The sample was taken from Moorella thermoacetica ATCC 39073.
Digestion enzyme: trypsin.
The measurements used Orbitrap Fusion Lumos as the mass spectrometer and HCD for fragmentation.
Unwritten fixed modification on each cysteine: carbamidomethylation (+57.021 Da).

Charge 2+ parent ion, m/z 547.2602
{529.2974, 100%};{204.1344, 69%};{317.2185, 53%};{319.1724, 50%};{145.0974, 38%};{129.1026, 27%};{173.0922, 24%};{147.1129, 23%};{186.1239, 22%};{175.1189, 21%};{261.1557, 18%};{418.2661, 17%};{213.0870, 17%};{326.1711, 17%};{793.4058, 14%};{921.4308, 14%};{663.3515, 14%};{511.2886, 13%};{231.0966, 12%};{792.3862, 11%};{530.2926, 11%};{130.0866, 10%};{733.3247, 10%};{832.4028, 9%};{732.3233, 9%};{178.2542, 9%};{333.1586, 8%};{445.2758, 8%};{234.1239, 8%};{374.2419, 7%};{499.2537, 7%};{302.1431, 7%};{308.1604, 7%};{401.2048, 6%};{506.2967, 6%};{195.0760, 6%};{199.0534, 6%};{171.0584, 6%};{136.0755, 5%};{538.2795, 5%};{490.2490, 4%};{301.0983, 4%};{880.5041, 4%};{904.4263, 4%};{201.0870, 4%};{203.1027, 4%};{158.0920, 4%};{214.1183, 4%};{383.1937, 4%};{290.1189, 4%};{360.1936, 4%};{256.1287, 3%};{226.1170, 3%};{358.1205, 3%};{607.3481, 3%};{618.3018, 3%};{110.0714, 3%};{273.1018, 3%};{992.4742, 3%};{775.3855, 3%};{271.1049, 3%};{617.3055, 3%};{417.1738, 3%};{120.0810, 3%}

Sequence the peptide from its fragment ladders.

Charge 2+ and m/z 547.2602 put the neutral mass of the precursor at 1092.506 Da.

y fragments, read from the C-terminus, starting with one water and one proton (19.018):
y1 147.1129: +128.0951 = K
y2 261.1557: +114.0428 = N
y3 374.2419: +113.0862 = L/I
y4 445.2758: +71.0339 = A
y6 663.3515: +218.0757 = a gap that could be A + M(+15.99), or M + S
y7 792.3862: +129.0347 = E
y8 921.4308: +129.0446 = E
y9 992.4742: +71.0434 = A
Last y ion to whole peptide (MH+): 101.04 = T

So far the sequence reads TAEE<gap 218.0757>ALNK, with masses in place of the unread parts. Each L may be isoleucine.

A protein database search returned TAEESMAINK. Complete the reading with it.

Gap 218.0757 -> SM (218.073)
Total: 1092.512 Da calculated, 1092.506 Da from the precursor.

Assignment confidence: probable
Annotation:
* 147.1129 = y1
* 261.1557 = y2
* 374.2419 = y3
* 445.2758 = y4
* 663.3515 = y6
* 792.3862 = y7
* 921.4308 = y8
* 992.4742 = y9
* 173.0922 = b2
* 129.1026 = y1-H2O
* 130.0866 = y1-NH3
* 145.0974 = a2
* 290.1189 = int(SMA)